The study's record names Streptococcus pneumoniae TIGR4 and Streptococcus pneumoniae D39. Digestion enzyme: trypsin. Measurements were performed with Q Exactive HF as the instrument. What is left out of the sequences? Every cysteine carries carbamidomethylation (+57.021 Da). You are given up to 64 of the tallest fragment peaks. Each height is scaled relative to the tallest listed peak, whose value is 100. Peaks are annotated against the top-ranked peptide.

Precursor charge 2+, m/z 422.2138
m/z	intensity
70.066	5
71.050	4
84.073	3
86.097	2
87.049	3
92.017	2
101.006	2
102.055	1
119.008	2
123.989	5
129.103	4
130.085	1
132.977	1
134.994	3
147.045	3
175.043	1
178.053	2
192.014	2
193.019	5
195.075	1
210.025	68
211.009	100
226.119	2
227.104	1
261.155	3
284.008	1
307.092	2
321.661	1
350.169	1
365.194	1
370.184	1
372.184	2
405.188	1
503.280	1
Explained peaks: immonium P = 70.066, immonium L/I = 86.097, immonium E = 102.055, y1-H2O+ = 129.103, y1-NH3+ = 130.085, b2-NH3+ = 195.075, y2+ = 261.155, y6++ = 365.194, y3-H2O+ = 372.184, y4+ = 503.280
Candidates:
- NPELENK, 0.90
PTMs: none
Theoretical neutral mass: 842.4134 Da
Protein: Arginine--tRNA ligase (argS, Q04I94)
Taxon: Streptococcus pneumoniae